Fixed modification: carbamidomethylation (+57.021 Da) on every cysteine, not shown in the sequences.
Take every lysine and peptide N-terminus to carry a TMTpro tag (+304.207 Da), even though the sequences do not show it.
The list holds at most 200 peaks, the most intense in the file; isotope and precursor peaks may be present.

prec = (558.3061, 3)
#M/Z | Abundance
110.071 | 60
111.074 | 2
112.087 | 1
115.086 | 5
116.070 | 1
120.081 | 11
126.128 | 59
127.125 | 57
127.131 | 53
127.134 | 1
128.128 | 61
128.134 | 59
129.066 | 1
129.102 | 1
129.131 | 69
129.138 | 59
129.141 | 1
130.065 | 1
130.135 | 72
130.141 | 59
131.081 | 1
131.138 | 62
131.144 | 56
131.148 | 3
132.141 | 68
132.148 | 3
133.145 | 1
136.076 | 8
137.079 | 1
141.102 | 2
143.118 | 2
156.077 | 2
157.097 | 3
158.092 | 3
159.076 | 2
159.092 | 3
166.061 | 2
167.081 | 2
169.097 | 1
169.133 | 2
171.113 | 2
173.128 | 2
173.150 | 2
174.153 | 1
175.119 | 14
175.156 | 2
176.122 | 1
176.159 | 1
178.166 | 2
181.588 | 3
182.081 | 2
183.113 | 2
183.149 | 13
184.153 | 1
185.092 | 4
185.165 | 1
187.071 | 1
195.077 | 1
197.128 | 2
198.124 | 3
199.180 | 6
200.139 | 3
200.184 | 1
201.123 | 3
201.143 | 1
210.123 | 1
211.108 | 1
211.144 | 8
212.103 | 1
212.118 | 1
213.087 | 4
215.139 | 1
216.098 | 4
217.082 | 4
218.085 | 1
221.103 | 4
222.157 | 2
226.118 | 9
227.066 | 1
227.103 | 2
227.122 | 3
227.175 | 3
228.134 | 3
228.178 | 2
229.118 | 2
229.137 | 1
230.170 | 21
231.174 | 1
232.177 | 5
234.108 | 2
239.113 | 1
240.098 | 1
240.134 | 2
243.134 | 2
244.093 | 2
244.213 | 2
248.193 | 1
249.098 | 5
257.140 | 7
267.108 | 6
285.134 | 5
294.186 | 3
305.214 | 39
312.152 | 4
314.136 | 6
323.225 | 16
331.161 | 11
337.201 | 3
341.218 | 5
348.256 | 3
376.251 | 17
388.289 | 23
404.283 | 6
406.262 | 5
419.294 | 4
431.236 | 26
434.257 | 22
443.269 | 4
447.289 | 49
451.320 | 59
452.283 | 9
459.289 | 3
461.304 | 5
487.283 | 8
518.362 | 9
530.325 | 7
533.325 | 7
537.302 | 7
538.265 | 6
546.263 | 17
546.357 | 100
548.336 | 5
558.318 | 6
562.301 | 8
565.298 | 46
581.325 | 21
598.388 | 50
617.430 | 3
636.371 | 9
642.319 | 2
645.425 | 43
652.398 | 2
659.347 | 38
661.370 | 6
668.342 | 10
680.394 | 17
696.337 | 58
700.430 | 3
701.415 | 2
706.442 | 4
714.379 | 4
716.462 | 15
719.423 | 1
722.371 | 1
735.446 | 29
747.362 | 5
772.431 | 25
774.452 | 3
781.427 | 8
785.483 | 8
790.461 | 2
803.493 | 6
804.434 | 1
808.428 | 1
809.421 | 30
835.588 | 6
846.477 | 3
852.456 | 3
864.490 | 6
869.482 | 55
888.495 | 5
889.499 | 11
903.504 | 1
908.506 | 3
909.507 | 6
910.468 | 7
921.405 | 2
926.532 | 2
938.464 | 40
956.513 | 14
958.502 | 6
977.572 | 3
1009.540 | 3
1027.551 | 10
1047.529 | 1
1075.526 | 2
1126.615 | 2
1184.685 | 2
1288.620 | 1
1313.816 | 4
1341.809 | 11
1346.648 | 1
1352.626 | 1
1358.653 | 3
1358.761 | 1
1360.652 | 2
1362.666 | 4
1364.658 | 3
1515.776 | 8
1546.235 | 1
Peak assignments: 451.320 is y1 +K; 598.388 is y2 +F; 735.446 is y3 +H; 864.490 is y4 +E; 977.572 is y5 +L; 434.257 is b1 +E; 565.298 is b2 +M; 696.337 is b3 +M; 809.421 is b4 +L; 938.464 is b5 +E; 1075.526 is b6 +H; 538.265 is b6++; 846.477 is y4-H2O; 406.262 is a1; 537.302 is a2; 668.342 is a3; 781.427 is a4; 910.468 is a5; 1047.529 is a6; 110.071 is imm. H; 120.081 is imm. F; 305.214 is whole tag; 126.128 is tag reporter; 127.125 is tag reporter; 127.131 is tag reporter; 127.134 is tag reporter; 128.128 is tag reporter; 128.134 is tag reporter; 129.131 is tag reporter; 129.138 is tag reporter; 129.141 is tag reporter; 130.135 is tag reporter; 130.141 is tag reporter; 131.138 is tag reporter; 131.144 is tag reporter; 131.148 is tag reporter; 132.141 is tag reporter; 132.148 is tag reporter; 133.145 is tag reporter; 111.074 is imm. H iso1
Candidate: EMMLEHFK [confident]
Calculated monoisotopic mass: 1671.8974 Da
Precursor error: -0.5 ppm
Explained intensity: 56%
Backbone bonds with an ion: 7 of 7
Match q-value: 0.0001
Source protein: DnaJ heat shock protein family (Hsp40) member C13 (Dnajc13, D4AFX7)
Protein positions: 1949-1956
Taxon: Mus musculus

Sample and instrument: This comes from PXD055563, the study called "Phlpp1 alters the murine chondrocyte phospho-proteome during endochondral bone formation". Organism(s): Mus musculus. Experimental condition: material: chondrocytes; extract: total protein (unenriched); fraction: 07. The protein sample was treated with trypsin for digestion. Tandem mass spectra were obtained on Orbitrap Fusion Lumos.